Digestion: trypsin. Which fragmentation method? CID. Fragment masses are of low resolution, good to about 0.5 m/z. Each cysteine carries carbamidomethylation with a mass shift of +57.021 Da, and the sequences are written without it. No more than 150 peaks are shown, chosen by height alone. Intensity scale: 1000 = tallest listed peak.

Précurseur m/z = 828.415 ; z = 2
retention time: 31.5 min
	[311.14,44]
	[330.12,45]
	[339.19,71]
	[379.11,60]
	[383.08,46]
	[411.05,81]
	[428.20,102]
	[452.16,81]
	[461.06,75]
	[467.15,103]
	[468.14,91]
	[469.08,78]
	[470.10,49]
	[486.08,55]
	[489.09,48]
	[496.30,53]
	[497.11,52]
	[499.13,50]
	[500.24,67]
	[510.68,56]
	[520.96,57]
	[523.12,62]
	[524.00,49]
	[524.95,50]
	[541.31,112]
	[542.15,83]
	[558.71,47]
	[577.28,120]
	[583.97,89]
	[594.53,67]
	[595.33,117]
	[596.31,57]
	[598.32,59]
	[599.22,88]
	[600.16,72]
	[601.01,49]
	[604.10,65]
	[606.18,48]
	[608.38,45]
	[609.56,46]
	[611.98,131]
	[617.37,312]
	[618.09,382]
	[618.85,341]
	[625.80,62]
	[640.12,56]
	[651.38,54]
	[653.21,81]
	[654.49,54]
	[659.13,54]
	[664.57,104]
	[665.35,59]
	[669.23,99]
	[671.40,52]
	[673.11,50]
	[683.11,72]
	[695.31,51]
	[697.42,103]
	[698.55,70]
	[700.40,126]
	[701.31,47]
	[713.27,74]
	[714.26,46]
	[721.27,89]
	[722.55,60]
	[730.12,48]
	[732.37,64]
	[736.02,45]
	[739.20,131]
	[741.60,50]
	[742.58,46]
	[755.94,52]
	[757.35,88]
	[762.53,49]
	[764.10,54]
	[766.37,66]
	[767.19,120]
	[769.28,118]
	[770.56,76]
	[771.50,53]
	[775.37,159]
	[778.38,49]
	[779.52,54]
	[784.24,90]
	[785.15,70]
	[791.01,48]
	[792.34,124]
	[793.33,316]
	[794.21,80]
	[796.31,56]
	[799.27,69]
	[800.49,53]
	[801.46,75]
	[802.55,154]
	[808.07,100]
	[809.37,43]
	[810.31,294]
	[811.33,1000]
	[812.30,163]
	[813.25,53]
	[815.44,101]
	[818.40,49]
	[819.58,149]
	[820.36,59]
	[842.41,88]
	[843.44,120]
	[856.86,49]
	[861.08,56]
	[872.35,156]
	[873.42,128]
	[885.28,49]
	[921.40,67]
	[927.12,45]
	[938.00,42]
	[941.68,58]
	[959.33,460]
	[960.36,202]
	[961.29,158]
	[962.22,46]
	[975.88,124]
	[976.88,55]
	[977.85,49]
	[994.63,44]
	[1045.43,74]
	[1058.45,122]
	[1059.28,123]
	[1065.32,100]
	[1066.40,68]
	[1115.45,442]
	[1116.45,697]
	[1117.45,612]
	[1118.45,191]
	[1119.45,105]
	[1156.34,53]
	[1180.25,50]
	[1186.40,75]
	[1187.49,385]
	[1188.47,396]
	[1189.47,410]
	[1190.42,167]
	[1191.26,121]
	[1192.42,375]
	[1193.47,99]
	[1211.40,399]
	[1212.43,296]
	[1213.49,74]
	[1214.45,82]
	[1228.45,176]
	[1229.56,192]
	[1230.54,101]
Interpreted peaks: 959.33 (y9), 1115.45 (y11), 793.33 (y16²⁺), 960.36 (y9 13C), 1228.45 (y12), 872.35 (y8), 819.58 (precursor-H2O²⁺), 700.40 (y6), 1058.45 (y10), 541.31 (b6), 697.42 (b8), 428.20 (b5), 815.44 (y7), 784.24 (b9), 599.22 (y5), 500.24 (y4), 766.37 (b9-H2O), 523.12 (b6-H2O), 598.32 (b7), 701.31 (y6 13C), 311.14 (b4-H2O)
Proposed peptide: AGAEVIGVSGDTVESHK (high)
Mods: none
Formula: C69H114N20O27
Calculated monoisotopic mass: 1654.8162 Da
Explained intensity: 17%
Backbone bonds with an ion: 10 of 16
Stretches of unproven order: G2-V5, E14-K17